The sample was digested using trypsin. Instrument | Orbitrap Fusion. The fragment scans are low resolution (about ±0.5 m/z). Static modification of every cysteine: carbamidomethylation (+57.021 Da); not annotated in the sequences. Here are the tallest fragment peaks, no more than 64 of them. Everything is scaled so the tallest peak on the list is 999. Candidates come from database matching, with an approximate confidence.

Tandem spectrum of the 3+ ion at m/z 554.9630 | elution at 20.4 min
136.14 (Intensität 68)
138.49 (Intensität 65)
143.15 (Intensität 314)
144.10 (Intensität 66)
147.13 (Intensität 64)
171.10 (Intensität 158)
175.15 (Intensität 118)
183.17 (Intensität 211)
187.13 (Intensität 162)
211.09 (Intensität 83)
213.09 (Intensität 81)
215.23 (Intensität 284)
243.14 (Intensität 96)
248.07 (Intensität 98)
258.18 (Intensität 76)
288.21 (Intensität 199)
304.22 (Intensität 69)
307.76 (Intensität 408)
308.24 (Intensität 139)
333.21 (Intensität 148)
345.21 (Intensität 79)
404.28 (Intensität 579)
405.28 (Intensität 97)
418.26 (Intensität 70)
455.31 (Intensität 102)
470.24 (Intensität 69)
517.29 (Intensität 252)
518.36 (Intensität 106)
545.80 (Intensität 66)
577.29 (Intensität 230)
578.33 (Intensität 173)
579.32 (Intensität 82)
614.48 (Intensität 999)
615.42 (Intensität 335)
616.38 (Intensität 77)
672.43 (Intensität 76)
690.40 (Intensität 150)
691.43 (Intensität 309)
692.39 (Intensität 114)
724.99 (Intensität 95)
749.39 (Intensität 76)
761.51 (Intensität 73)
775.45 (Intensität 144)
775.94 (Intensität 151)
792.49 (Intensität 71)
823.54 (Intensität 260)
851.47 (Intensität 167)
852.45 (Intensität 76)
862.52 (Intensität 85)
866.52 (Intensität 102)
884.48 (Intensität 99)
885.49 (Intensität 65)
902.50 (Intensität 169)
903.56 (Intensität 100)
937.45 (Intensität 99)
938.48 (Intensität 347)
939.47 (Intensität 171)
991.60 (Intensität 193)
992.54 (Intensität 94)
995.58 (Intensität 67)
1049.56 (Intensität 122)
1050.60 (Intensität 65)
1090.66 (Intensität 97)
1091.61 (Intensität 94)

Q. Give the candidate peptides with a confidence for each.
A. ITDDKVETFPIAGTR
Probability correct: 0.99

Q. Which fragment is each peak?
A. y1 (175.15) | a2 (187.13) | b2 (215.23) | y2-H2O (258.18) | y6²⁺ (307.76) | y3 (333.21) | y4 (404.28) | y4 iso1 (405.28) | y5 (517.29) | y5 iso1 (518.36) | y10²⁺ (545.80) | y6 (614.48) | y6 iso1 (615.42) | b6 (672.43) | y13²⁺ (724.99) | y7 (761.51) | y14²⁺ (775.45) | y8 (862.52) | b8-H2O (884.48) | b8 (902.50) | b8 iso1 (903.56) | y9 (991.60) | y9 iso1 (992.54) | b9 (1049.56) | b9 iso1 (1050.60) | y10 (1090.66)

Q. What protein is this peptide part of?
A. anthranilate synthase (Nmar_0911, A9A296), residues 256 to 270.

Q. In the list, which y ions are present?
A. y1, y3, y4, y5, y6, y7, y8, y9, y10, y13 and y14.

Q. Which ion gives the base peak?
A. m/z 614.48 represents y6, namely the last 6 residues (PIAGTR), charge 1+.